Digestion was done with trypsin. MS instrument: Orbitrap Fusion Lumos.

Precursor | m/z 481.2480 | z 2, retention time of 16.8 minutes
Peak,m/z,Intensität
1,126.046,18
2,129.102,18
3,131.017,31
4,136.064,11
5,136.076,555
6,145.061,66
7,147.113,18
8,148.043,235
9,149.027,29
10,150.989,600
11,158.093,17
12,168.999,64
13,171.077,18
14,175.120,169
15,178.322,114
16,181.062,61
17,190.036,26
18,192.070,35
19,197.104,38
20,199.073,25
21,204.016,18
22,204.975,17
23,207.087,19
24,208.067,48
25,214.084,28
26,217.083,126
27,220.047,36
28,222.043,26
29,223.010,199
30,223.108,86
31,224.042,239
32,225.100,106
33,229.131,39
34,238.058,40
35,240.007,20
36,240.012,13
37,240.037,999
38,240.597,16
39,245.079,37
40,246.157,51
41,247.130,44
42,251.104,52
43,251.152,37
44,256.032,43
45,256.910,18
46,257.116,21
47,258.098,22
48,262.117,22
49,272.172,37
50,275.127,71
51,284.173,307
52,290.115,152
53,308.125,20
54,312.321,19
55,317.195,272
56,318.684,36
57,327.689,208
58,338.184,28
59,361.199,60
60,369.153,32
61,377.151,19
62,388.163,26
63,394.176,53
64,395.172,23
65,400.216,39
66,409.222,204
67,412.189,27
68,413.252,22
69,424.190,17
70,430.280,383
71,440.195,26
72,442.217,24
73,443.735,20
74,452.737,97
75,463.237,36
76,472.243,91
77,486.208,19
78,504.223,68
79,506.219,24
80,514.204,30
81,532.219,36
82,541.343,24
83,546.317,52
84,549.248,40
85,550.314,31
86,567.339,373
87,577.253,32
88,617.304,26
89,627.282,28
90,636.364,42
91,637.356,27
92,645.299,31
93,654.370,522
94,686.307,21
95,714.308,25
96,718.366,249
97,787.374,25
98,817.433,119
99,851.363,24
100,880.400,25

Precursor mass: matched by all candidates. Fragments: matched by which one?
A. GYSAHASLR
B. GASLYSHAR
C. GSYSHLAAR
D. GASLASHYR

Candidate C, GSYSHLAAR. Match counts for b and y ions: 6 for A, 4 for B, 16 for C and 5 for D.

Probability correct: 99%
Fragment annotation: Y immonium = 136.076, b(2) = 145.061, y(1)-NH3 = 158.093, y(1) = 175.120, internal SH-CO = 197.104, internal SH-H2O = 207.087, internal SY-CO = 223.108, internal SH = 225.100, y(2)-NH3 = 229.131, y(2) = 246.157, internal SY = 251.104, internal HL = 251.152, y(5) 2+ = 284.173, b(3)-H2O = 290.115, b(3) = 308.125, y(3) = 317.195, y(6)-H2O 2+ = 318.684, y(6) 2+ = 327.689, internal SHL = 338.184, b(4)-H2O = 377.151, internal YSH = 388.163, y(7)-H2O 2+ = 400.216, y(7) 2+ = 409.222, y(4)-NH3 = 413.252, y(4) = 430.280, y(8)-H2O 2+ = 443.735, y(8) 2+ = 452.737, prec-H2O 2+ = 472.243, a(5) = 504.223, b(5)-H2O = 514.204, b(5) = 532.219, y(5)-NH3 = 550.314, y(5) = 567.339, a(6) = 617.304, y(6)-H2O = 636.364, b(6) = 645.299, y(6) = 654.370, b(8) = 787.374, y(7) = 817.433